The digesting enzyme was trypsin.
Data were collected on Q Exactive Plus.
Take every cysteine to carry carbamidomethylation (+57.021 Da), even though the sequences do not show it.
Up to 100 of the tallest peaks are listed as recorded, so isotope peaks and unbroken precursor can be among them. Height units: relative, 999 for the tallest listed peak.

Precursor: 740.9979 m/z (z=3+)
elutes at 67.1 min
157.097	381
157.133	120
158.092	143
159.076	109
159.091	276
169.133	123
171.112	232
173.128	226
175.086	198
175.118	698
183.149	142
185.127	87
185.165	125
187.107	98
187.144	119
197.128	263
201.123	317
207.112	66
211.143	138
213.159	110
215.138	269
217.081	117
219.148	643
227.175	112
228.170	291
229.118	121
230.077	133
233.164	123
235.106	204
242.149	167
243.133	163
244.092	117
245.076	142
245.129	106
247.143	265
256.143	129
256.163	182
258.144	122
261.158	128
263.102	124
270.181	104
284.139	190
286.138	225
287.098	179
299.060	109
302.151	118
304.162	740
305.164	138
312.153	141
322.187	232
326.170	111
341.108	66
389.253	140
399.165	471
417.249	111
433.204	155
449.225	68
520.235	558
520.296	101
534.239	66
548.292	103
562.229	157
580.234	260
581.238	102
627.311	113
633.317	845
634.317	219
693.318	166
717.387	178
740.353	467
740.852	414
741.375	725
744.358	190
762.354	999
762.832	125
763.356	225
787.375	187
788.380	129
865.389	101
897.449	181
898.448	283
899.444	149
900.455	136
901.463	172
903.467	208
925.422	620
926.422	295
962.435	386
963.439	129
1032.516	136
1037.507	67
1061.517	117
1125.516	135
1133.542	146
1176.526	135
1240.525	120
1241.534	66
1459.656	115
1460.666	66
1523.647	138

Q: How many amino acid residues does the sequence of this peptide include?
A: A total of 18 residues.

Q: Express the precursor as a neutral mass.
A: 2219.972 Da, calculated as (m/z − 1.00728) × 3.

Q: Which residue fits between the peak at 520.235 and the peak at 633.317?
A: gap=113.082; residue=leucine or isoleucine (L/I); residue mass=113.084

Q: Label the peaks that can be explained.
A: 175.12: y1 +R | 433.20: y3 +EE | 520.24: y4 +S | 633.32: y5 +L | 762.35: y6 +E | 925.42: y7 +Y | 247.14: b2 +FV | 304.16: b3 +G | 417.25: b4 +L | 548.29: b5 +M | 158.09: y1-NH3 | 744.36: y6-H2O | 219.15: a2 | 389.25: a4 | 520.30: a5 | 270.18: int VGL | 302.15: int GLM | 305.16: b3 13C | 634.32: y5 13C | 763.36: y6 13C | 926.42: y7 13C

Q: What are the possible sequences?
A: FVGLMFDEDNQYELSEER (almost certain)